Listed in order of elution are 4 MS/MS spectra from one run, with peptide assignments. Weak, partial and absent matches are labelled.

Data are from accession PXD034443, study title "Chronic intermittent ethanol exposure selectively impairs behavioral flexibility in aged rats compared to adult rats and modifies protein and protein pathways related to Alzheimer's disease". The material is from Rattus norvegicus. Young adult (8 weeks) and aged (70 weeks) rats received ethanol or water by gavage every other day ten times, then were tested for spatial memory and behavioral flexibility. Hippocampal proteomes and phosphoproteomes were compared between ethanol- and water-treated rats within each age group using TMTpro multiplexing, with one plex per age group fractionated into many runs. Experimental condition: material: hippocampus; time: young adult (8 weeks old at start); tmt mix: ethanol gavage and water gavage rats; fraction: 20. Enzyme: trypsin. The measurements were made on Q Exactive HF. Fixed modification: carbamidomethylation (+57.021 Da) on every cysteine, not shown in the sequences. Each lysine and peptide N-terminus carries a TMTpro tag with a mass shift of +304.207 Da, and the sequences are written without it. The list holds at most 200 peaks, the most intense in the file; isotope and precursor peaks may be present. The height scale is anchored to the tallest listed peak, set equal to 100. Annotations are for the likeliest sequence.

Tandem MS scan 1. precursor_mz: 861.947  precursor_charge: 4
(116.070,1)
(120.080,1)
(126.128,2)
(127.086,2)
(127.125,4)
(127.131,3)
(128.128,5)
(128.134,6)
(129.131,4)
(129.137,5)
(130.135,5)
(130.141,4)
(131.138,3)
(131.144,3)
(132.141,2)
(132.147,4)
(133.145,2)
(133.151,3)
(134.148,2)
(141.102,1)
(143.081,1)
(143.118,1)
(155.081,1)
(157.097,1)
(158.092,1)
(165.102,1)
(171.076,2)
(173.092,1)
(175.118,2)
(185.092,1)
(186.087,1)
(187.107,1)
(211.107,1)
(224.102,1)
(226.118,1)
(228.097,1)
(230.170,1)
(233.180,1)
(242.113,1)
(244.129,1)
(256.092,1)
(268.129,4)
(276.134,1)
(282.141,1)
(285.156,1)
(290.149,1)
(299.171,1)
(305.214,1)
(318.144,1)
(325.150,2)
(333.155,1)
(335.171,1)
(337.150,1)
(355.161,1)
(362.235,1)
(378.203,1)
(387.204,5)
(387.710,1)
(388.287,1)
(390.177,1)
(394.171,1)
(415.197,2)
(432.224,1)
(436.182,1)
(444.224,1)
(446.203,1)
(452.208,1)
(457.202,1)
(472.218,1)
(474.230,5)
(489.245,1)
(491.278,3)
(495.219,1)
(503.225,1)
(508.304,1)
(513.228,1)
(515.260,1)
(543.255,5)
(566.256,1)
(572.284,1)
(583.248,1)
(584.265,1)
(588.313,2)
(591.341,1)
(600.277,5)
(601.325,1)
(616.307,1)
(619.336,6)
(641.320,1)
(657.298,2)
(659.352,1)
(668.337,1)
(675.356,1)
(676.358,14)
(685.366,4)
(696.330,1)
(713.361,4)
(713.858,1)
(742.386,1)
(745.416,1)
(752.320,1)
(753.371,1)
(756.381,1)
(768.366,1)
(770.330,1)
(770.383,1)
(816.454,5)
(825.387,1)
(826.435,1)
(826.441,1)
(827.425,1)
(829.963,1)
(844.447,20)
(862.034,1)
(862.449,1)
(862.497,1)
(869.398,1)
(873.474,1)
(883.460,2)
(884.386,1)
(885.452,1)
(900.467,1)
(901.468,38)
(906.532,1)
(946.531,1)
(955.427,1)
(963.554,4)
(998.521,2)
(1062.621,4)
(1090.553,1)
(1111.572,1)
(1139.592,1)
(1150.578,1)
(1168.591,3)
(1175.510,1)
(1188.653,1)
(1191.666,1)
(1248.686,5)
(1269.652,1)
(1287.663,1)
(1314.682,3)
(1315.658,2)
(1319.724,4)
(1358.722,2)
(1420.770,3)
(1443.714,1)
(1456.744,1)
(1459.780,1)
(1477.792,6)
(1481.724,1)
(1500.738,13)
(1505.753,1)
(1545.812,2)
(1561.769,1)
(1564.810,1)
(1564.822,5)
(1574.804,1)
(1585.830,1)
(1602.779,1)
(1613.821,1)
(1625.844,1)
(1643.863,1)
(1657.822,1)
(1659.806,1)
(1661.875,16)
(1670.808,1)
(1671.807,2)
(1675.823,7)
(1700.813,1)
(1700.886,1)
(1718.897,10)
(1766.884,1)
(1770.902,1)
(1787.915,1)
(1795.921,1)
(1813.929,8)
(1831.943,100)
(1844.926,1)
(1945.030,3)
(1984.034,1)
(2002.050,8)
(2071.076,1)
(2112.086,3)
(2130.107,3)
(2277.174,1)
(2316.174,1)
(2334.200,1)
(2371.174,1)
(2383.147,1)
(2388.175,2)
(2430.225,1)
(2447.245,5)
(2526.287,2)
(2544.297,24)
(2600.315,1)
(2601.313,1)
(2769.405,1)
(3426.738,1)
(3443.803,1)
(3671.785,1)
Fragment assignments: 175.118 [y1]; 474.230 [y4]; 906.532 [y5]; 963.554 [y6]; 1062.621 [y7]; 1191.666 [y8]; 1248.686 [y9]; 1319.724 [y10]; 1420.770 [y11]; 1477.792 [y12]; 1564.822 [y13]; 1661.875 [y14]; 1718.897 [y15]; 1831.943 [y16]; 1945.030 [y17]; 2002.050 [y18]; 2130.107 [y19]; 2277.174 [y20]; 2334.200 [y21]; 2447.245 [y22]; 2544.297 [y23]; 2769.405 [y26]; 362.235 [b1]; 491.278 [b2]; 619.336 [b3]; 676.358 [b4]; 844.447 [b6]; 901.468 [b7]; 998.521 [b8]; 1111.572 [b9]; 1168.591 [b10]; 1315.658 [b11]; 1443.714 [b12]; 1500.738 [b13]; 1613.821 [b14]; 2383.147 [b23]; 158.092 [y1-NH3]; 457.202 [y4-NH3]; 946.531 [y6-NH3]; 1459.780 [y12-H2O]; 1643.863 [y14-H2O]; 1700.886 [y15-H2O]; 1813.929 [y16-H2O]; 1984.034 [y18-H2O]; 2112.086 [y19-H2O]; 2316.174 [y21-H2O]; 2430.225 [y22-NH3]; 2526.287 [y23-H2O]; 601.325 [b3-H2O]; 756.381 [b5-NH3]; 826.435 [b6-H2O]; 827.425 [b6-NH3]; 883.460 [b7-H2O]; 1150.578 [b10-H2O]; 591.341 [a3]; 816.454 [a6]; 873.474 [a7]; 1287.663 [a11]; 1585.830 [a14]; 127.086 [internal GP-CO]; 143.081 [internal P(ox)G-CO]; 155.081 [internal GP]; 157.097 [internal VG]; 171.076 [internal P(ox)G]; 173.092 [internal TA]; 185.092 [internal PS]; 186.087 [internal QG]; 211.107 [internal PP(ox)]; 224.102 [internal GPS-H2O]; 226.118 [internal GPA]; 242.113 [internal GPS]; 268.129 [internal GPP(ox)]; 276.134 [internal FQ]; 299.171 [internal QGL]; 318.144 [internal P(ox)GF]; 325.150 [internal GPP(ox)G]; 333.155 [internal GFQ]; 355.161 [internal P(ox)GPS]; 390.177 [internal GFQG]; 415.197 [internal PP(ox)GF]; 446.203 [internal P(ox)GFQ]; 503.225 [internal P(ox)GFQG]; 513.228 [internal P(ox)GPSGT]; 543.255 [internal PP(ox)GFQ]; 600.277 [internal PP(ox)GFQG]; 616.307 [internal P(ox)GFQGL]; 120.080 [imm. F]; 305.214 [tag ion]; 126.128 [reporter ion]; 127.125 [reporter ion]; 127.131 [reporter ion]; 128.128 [reporter ion]; 128.134 [reporter ion]; 129.131 [reporter ion]; 129.137 [reporter ion]; 130.135 [reporter ion]; 130.141 [reporter ion]; 131.138 [reporter ion]; 131.144 [reporter ion]; 132.141 [reporter ion]; 132.147 [reporter ion]; 133.145 [reporter ion]; 133.151 [reporter ion]; 134.148 [reporter ion]
First choice: GEQGPAGPP(ox)GFQGLP(ox)GPSGTAGEVGKP(ox)GER (0.75)
Measured neutral mass: 3443.759 Da

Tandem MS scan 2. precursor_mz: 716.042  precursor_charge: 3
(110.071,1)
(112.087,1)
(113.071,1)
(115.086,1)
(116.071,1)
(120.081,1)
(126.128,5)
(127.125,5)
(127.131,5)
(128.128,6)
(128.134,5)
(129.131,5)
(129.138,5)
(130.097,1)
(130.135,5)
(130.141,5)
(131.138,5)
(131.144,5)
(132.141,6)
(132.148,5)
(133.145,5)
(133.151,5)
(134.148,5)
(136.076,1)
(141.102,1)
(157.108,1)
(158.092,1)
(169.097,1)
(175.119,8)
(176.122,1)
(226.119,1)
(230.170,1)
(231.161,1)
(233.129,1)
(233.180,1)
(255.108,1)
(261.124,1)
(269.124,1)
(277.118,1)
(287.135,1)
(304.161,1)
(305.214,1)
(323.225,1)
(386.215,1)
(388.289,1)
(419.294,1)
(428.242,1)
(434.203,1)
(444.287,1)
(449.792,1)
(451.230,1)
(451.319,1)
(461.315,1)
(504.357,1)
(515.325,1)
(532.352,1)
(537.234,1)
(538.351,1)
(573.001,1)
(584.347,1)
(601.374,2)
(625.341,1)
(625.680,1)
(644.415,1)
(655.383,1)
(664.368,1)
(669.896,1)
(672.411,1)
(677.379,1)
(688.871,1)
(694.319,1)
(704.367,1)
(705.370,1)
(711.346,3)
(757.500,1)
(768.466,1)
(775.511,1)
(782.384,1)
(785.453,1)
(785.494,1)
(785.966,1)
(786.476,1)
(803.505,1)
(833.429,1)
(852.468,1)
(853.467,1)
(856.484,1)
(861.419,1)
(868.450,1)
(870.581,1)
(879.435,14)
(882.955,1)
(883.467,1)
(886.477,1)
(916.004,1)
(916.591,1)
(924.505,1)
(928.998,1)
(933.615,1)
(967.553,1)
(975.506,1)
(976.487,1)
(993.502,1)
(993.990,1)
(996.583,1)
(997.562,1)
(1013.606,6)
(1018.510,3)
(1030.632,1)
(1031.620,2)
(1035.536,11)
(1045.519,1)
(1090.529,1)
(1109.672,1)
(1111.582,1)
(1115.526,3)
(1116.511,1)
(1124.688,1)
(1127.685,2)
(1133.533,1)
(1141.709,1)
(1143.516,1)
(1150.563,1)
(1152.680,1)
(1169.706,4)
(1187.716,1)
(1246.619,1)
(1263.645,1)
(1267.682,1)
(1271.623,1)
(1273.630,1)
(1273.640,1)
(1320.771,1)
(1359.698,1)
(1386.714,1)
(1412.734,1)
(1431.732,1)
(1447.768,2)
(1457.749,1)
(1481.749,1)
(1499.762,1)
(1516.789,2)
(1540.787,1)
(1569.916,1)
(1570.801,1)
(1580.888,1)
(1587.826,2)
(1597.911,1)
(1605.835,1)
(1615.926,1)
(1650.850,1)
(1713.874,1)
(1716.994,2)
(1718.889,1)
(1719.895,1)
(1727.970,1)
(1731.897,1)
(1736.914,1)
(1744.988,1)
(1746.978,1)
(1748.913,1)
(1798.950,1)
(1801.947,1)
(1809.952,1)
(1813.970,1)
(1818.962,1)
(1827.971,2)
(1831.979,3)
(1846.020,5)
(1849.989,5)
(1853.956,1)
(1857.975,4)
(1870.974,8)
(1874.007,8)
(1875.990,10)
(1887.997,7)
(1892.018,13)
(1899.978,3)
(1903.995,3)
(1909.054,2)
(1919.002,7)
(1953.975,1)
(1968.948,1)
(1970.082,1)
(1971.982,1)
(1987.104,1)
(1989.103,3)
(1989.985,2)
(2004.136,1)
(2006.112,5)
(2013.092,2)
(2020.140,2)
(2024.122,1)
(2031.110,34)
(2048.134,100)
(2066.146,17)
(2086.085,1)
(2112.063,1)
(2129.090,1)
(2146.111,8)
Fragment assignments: 175.119 [y1]; 304.161 [y2]; 451.230 [y3]; 226.119 [y3(2+)]; 711.346 [y5]; 782.384 [y6]; 879.435 [y7]; 1035.536 [y8]; 1150.563 [y9]; 1263.645 [y10]; 688.871 [y11(2+)]; 1447.768 [y12]; 461.315 [b1]; 231.161 [b1(2+)]; 532.352 [b2]; 883.467 [b5]; 1111.582 [b7]; 1267.682 [b8]; 157.108 [y1-H2O]; 158.092 [y1-NH3]; 287.135 [y2-NH3]; 434.203 [y3-NH3]; 694.319 [y5-NH3]; 861.419 [y7-H2O]; 1018.510 [y8-NH3]; 1133.533 [y9-NH3]; 1246.619 [y10-NH3]; 1359.698 [y11-NH3]; 1516.789 [y13-H3PO4]; 1587.826 [y14-H3PO4]; 515.325 [b2-NH3]; 601.374 [b3-H3PO4]; 672.411 [b4-H3PO4]; 785.494 [b5-H3PO4]; 449.792 [b6-H3PO4(2+)]; 1013.606 [b7-H3PO4]; 1169.706 [b8-H3PO4]; 625.341 [b8-H2O(2+)]; 1597.911 [b12-H3PO4]; 1744.988 [b13-H3PO4]; 1874.007 [b14-H3PO4]; 1953.975 [b14-H2O]; 504.357 [a2]; 2146.111 [parent]; 537.234 [internal PYFE]; 112.087 [imm. R-NH3]; 120.081 [imm. F]; 136.076 [imm. Y]; 305.214 [tag ion]; 126.128 [reporter ion]; 127.125 [reporter ion]; 127.131 [reporter ion]; 128.128 [reporter ion]; 128.134 [reporter ion]; 129.131 [reporter ion]; 129.138 [reporter ion]; 130.135 [reporter ion]; 130.141 [reporter ion]; 131.138 [reporter ion]; 131.144 [reporter ion]; 132.141 [reporter ion]; 132.148 [reporter ion]; 133.145 [reporter ion]; 133.151 [reporter ion]; 134.148 [reporter ion]; 176.122 [y1 13C]
First choice: RAS(ph)ALIDRPAPYFER (0.98)
Mods: phosphorylation on S3
Theoretical neutral mass: 2145.1057 Da
Bonds covered: 13 of 14
Measured neutral mass: 2145.104 Da

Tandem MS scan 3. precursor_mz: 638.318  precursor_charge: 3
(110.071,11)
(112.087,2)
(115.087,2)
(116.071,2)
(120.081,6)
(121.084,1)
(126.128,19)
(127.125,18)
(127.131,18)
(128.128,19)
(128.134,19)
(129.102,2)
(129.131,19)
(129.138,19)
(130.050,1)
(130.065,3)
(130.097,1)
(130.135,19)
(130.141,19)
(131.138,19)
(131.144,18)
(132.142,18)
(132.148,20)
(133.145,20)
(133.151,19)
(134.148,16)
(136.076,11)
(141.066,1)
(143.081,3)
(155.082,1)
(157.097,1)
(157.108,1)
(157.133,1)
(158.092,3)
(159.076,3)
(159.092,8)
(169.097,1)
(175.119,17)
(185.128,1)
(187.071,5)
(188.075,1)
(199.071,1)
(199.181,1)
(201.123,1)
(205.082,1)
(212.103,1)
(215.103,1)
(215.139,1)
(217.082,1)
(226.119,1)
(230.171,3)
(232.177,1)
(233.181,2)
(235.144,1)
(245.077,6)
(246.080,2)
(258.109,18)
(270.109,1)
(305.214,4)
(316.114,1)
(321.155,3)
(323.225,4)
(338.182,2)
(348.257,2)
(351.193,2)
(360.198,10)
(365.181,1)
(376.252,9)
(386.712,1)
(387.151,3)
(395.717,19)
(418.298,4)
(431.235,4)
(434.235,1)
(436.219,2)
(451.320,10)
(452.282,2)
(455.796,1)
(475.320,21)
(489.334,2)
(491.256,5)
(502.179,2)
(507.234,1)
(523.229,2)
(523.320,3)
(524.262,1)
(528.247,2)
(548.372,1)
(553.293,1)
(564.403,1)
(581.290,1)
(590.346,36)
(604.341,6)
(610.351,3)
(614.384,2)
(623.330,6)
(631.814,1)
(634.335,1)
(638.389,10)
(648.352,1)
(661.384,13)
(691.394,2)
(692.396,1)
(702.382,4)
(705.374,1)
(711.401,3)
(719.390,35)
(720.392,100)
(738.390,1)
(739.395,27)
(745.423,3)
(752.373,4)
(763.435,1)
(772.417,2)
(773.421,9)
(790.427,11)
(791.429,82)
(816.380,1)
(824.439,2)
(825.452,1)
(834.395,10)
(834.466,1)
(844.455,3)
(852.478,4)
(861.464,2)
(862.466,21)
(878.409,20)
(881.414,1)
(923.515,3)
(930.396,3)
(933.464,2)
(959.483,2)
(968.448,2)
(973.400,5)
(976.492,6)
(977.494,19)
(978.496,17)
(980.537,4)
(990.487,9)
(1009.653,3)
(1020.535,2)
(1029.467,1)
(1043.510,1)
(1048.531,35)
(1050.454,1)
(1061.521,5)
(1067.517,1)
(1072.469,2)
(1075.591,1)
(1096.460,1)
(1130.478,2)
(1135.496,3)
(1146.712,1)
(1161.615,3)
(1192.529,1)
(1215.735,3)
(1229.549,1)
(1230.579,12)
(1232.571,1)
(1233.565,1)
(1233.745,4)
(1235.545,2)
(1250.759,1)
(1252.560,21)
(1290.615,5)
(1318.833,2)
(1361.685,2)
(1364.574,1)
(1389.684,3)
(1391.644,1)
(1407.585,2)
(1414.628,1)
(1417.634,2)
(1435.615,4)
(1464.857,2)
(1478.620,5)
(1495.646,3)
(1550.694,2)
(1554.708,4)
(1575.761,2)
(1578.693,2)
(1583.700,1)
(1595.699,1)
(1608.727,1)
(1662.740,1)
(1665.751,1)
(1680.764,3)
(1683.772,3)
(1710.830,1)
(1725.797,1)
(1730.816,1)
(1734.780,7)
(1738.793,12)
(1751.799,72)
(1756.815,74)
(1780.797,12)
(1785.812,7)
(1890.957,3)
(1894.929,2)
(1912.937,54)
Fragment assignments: 175.119 [y1]; 338.182 [y2]; 524.262 [y3]; 623.330 [y4]; 752.373 [y5]; 1252.560 [y9]; 1495.646 [y12]; 418.298 [b1]; 489.334 [b2]; 661.384 [b4]; 923.515 [b6]; 1290.615 [b9]; 1389.684 [b10]; 1575.761 [b11]; 157.108 [y1-H2O]; 158.092 [y1-NH3]; 321.155 [y2-NH3]; 507.234 [y3-NH3]; 973.400 [y7-NH3]; 1072.469 [y8-NH3]; 1235.545 [y9-NH3]; 1407.585 [y11-NH3]; 1478.620 [y12-NH3]; 1361.685 [a10]; 1912.937 [parent]; 112.087 [imm. R-NH3]; 136.076 [imm. Y]; 159.092 [imm. W]; 305.214 [tag ion]; 126.128 [reporter ion]; 127.125 [reporter ion]; 127.131 [reporter ion]; 128.128 [reporter ion]; 128.134 [reporter ion]; 129.131 [reporter ion]; 129.138 [reporter ion]; 130.135 [reporter ion]; 130.141 [reporter ion]; 131.138 [reporter ion]; 131.144 [reporter ion]; 132.142 [reporter ion]; 132.148 [reporter ion]; 133.145 [reporter ion]; 133.151 [reporter ion]; 134.148 [reporter ion]
First choice: IAGDYVSEEVWYR + a sodium ion in place of a proton (+21.982 Da) (site open) (0.40)
Measured neutral mass: 1911.932 Da

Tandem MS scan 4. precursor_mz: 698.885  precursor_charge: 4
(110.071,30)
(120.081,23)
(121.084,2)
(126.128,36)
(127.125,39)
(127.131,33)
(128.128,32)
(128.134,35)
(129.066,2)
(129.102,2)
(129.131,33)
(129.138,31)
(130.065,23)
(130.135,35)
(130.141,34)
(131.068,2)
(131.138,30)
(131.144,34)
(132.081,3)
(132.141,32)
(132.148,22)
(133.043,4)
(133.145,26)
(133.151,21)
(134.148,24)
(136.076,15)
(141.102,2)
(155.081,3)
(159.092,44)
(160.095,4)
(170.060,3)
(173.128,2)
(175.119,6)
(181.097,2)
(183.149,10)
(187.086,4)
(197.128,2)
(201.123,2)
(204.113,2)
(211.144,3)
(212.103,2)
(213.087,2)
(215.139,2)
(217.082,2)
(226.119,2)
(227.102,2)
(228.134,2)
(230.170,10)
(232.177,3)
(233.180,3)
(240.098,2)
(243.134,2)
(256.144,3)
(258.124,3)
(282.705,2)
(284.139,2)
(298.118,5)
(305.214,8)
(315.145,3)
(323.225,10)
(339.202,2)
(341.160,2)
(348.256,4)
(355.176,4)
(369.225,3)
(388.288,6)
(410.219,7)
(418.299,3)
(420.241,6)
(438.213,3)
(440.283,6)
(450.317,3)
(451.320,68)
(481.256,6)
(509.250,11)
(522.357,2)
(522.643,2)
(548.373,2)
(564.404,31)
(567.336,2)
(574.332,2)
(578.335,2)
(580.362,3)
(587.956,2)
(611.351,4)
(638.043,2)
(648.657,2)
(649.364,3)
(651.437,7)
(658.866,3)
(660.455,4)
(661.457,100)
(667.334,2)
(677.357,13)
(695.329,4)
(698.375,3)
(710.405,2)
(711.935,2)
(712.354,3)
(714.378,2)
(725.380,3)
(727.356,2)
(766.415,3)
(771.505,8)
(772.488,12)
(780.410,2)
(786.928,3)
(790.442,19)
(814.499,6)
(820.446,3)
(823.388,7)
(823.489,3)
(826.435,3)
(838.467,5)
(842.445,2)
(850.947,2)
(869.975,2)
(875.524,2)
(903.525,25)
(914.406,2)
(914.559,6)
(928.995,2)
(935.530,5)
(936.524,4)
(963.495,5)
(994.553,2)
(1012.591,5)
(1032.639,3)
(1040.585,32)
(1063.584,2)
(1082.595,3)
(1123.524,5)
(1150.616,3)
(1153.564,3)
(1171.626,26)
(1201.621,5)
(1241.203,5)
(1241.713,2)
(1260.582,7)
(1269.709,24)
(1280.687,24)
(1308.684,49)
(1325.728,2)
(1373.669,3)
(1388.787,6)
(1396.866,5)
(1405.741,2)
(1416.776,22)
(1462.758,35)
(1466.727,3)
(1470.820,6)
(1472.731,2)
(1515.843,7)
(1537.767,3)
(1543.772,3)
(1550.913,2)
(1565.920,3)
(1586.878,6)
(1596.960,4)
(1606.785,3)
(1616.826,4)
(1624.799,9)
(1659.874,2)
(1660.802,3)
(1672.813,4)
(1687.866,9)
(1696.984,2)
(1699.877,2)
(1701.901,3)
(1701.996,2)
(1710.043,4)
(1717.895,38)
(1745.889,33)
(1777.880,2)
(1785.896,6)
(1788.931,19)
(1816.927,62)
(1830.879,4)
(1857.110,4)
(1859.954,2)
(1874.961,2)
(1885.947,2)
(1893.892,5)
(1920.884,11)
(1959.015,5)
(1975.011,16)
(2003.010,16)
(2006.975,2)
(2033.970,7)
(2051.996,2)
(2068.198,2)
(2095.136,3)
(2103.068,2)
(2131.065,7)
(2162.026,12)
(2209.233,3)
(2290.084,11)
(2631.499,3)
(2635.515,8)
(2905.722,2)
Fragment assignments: 451.320 [y1]; 564.404 [y2]; 282.705 [y2(2+)]; 661.457 [y3]; 420.241 [b1]; 677.357 [b3]; 790.442 [b4]; 903.525 [b5]; 1040.585 [b6]; 1171.626 [b7]; 1308.684 [b8]; 1405.741 [b9]; 1462.758 [b10]; 780.410 [b11(2+)]; 1745.889 [b12]; 1816.927 [b13]; 2003.010 [b14]; 2131.065 [b15]; 771.505 [y4-H2O]; 772.488 [y4-NH3]; 649.364 [a3]; 1012.591 [a6]; 1280.687 [a8]; 1717.895 [a12]; 1788.931 [a13]; 1975.011 [a14]; 2103.068 [a15]; 155.081 [internal PG]; 183.149 [internal PL-CO]; 211.144 [internal PL]; 226.119 [internal QP]; 256.144 [internal PW-CO]; 258.124 [internal AW]; 284.139 [internal PW]; 315.145 [internal WQ]; 339.202 [internal QPL]; 341.160 [internal GPW]; 355.176 [internal PWA]; 438.213 [internal PGPW]; 509.250 [internal PGPWA]; 695.329 [internal PGPWAW]; 110.071 [imm. H]; 159.092 [imm. W]; 305.214 [tag ion]; 126.128 [reporter ion]; 127.125 [reporter ion]; 127.131 [reporter ion]; 128.128 [reporter ion]; 128.134 [reporter ion]; 129.131 [reporter ion]; 129.138 [reporter ion]; 130.135 [reporter ion]; 130.141 [reporter ion]; 131.138 [reporter ion]; 131.144 [reporter ion]; 132.141 [reporter ion]; 132.148 [reporter ion]; 133.145 [reporter ion]; 133.151 [reporter ion]; 134.148 [reporter ion]; 160.095 [imm. W 13C]
First choice: DAWLLHMHPGPWAWQPLK picked at isotope +1 (0.99)
Mods: only the fixed ones
Theoretical neutral mass: 2790.5078 Da
Bonds covered: 16 of 17
Measured neutral mass: 2791.511 Da (M+1 peak)